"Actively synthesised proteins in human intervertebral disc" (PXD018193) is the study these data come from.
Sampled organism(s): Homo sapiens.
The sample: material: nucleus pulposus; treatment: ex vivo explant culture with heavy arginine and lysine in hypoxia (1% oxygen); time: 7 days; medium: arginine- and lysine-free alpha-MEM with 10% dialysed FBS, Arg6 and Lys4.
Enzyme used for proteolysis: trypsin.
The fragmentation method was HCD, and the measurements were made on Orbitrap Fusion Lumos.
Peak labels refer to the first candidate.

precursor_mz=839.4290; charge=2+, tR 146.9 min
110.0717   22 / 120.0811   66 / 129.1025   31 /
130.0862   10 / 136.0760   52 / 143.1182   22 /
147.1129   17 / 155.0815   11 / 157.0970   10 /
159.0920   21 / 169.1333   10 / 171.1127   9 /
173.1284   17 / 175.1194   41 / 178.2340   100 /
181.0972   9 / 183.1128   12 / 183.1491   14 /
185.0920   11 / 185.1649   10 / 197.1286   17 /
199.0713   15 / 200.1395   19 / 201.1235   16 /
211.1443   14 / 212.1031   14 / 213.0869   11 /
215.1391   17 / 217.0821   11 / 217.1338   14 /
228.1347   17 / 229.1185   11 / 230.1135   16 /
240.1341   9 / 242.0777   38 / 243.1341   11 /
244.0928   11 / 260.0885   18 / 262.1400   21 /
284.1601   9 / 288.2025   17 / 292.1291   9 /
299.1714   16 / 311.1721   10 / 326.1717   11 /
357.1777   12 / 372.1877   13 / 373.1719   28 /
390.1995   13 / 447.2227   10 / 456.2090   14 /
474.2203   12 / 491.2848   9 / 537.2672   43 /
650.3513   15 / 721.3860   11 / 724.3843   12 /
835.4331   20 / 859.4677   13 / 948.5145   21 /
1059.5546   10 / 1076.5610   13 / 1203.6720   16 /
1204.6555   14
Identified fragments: 147.1129 = y1, 262.1400 = y2, 390.1995 = y3, 537.2672 = y4, 650.3513 = y5, 721.3860 = y6, 835.4331 = y7, 948.5145 = y8, 260.0885 = b2, 373.1719 = b3, 474.2203 = b4, 129.1025 = y1-18, 130.0862 = y1-17, 372.1877 = y3-18, 1059.5546 = y9-17, 242.0777 = b2-18, 456.2090 = b4-18, 299.1714 = int. LNA, 120.0811 = imm. F
Proposed sequence: [+43.0058]-SELTQQLNALFQDK [fairly confident]
Monoisotopic mass: 1676.8370 Da
Share of listed intensity explained: 36%
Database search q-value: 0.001
Protein: Apolipoprotein A-IV (APOA4, P06727)
Organism: Homo sapiens
Measured neutral mass: 1676.843 Da